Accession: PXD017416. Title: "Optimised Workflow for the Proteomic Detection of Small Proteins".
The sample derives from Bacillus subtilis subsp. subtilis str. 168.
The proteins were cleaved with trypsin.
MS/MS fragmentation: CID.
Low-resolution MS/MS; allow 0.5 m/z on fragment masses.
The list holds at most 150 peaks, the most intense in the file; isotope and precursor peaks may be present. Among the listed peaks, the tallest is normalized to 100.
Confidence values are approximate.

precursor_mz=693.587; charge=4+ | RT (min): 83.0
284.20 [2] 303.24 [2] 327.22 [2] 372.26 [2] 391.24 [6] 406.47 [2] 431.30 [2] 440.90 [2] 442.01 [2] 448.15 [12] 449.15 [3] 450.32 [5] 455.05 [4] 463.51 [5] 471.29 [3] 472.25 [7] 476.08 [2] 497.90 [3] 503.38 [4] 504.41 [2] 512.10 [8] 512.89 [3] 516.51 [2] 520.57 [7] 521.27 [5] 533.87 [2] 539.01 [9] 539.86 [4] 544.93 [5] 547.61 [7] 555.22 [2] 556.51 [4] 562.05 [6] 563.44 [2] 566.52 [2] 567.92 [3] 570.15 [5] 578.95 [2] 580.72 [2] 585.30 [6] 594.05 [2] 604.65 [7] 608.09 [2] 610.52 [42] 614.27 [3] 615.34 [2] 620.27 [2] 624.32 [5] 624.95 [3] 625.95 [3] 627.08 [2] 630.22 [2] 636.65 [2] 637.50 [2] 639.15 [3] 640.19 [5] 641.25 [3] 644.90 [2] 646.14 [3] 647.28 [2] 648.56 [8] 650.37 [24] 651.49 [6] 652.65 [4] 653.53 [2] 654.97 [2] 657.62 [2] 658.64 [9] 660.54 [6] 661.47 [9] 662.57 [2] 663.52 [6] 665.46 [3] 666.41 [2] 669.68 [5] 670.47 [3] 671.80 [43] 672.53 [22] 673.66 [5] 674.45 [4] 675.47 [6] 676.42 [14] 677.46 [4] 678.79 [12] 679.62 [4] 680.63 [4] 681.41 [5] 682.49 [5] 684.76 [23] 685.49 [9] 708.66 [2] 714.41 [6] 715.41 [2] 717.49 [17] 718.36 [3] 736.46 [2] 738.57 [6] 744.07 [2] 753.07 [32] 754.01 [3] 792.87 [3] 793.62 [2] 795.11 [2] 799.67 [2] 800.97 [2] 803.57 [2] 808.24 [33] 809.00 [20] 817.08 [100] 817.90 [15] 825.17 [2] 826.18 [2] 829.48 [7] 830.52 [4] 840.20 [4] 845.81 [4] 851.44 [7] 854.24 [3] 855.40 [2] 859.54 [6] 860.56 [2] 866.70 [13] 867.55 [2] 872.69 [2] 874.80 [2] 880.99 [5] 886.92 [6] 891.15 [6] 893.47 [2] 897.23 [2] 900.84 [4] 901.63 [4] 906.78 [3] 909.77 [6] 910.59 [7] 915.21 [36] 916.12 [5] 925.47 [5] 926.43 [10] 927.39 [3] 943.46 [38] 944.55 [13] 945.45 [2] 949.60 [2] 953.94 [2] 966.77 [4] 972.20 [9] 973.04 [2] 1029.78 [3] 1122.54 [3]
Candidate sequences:
1. (+43.01)-ATRVNEDNPVQAWINHDQNLHEK	75%
Measured neutral mass: 2770.319 Da
Fragment annotation:
ion	m/z
b3	372.26
b4	471.29
b5	585.30
y15+++	610.52
y16+++	648.56
b6	714.41
b6 iso1	715.41
y11++	717.49
y12++	753.07
y13++	817.08
b7	829.48
b7 iso1	830.52
y14++	866.70
y15++	915.21
b8-NH3	926.43
b8-NH3 iso1	927.39
b8	943.46
b8 iso1	944.55
y16++	972.20